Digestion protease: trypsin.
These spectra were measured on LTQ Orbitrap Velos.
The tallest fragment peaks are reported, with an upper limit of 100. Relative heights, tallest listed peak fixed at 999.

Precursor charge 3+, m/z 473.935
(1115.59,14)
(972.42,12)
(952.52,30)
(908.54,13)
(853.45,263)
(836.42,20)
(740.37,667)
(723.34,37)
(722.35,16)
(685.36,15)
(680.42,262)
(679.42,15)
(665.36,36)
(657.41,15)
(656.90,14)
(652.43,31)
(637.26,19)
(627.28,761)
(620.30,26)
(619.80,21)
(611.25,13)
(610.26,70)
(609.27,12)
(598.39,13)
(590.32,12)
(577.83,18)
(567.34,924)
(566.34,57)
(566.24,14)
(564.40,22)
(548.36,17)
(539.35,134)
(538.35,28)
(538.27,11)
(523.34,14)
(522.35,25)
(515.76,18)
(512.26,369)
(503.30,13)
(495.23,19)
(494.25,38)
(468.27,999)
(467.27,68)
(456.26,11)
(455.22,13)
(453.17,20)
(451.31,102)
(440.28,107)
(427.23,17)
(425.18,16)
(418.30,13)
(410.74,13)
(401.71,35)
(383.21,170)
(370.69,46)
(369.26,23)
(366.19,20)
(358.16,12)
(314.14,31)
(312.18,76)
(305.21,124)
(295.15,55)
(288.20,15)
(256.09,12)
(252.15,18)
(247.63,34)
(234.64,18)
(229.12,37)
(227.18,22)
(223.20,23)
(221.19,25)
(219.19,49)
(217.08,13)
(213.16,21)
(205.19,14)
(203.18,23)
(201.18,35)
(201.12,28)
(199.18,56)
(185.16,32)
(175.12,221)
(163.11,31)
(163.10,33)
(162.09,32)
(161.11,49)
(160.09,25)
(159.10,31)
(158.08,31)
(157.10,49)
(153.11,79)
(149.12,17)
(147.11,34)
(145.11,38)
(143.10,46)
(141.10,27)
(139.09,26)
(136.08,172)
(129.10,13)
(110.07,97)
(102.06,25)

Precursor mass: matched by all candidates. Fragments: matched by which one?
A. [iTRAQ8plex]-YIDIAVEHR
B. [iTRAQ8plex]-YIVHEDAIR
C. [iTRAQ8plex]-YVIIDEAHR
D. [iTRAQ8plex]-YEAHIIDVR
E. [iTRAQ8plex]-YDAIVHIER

C
Matched b and y ions stand at 4 for A, 7 for B, 15 for C, 3 for D and 3 for E.

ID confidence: 99%
Fragment matches: 468.27 -> b1 | 567.34 -> b2 | 627.28 -> y5 | 740.37 -> y6 | 512.26 -> y4 | 853.45 -> y7 | 680.42 -> b3 | 175.12 -> y1 | 136.08 -> imm. Y | 383.21 -> y3 | 539.35 -> a2 | 440.28 -> a1 | 110.07 -> imm. H | 312.18 -> y2 | 610.26 -> y5-NH3 | 199.18 -> int. II-CO | 295.15 -> y2-NH3 | 370.69 -> y6++ | 494.25 -> y4-H2O | 229.12 -> int. ID | 723.34 -> y6-NH3 | 247.63 -> y4-H2O++ | 185.16 -> int. VI-CO | 314.14 -> y5++ | 652.43 -> a3 | 952.52 -> y8 | 201.12 -> int. ID-CO | 102.06 -> imm. E | 227.18 -> int. II | 213.16 -> int. VI | 453.17 -> int. DEAH | 836.42 -> y7-NH3 | 366.19 -> y3-NH3 | 495.23 -> y4-NH3 | 427.23 -> y7++ | 722.35 -> y6-H2O | 908.54 -> b5 | 358.16 -> int. IDE